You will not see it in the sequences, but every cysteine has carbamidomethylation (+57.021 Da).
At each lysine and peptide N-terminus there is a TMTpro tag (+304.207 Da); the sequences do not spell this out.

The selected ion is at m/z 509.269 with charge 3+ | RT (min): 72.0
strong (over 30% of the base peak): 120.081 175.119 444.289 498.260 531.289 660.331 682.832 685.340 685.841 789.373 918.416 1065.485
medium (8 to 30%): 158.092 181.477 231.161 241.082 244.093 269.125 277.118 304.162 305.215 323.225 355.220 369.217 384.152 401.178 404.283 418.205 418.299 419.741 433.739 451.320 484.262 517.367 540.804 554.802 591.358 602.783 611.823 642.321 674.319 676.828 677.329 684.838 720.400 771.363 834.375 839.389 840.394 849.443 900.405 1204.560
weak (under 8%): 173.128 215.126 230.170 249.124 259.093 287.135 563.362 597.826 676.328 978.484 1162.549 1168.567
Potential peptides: {"RFEEELNER": 0.99}
Mods: only the fixed ones
Chemical formula: C59[13C]7H105N17[15N]2O22
Theoretical neutral mass: 1524.7857 Da
Intensity explained: 60%
Backbone bonds with an ion: 8 of 8
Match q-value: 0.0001
Measured neutral mass: 1524.785 Da
Order taken from the database: none
Assigned peaks:
  175.119 y1
  304.162 y2
  418.205 y3
  531.289 y4
  660.331 y5
  789.373 y6
  918.416 y7
  1065.485 y8
  231.161 b1++
  369.217 b3++
  433.739 b4++
  498.260 b5++
  554.802 b6++
  611.823 b7++
  158.092 y1-NH3
  287.135 y2-NH3
  401.178 y3-NH3
  642.321 y5-H2O
  771.363 y6-H2O
  900.405 y7-H2O
  591.358 b2-NH3
  720.400 b3-NH3
  849.443 b4-NH3
  978.484 b5-NH3
  241.082 int EE-H2O
  244.093 int NE
  249.124 int FE-CO
  259.093 int EE
  277.118 int FE
  120.081 immonium F
  305.215 intact tag

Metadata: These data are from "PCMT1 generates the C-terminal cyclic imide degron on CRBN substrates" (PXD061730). Species listed for the study: Homo sapiens and Mus musculus. The sample: run type: fraction series; material: hippocampus; tmt channels: wild type and Crbn knockout mice (4 each); fraction: 7. Digestion: trypsin. The measurements used Orbitrap Eclipse as the mass spectrometer and HCD for fragmentation.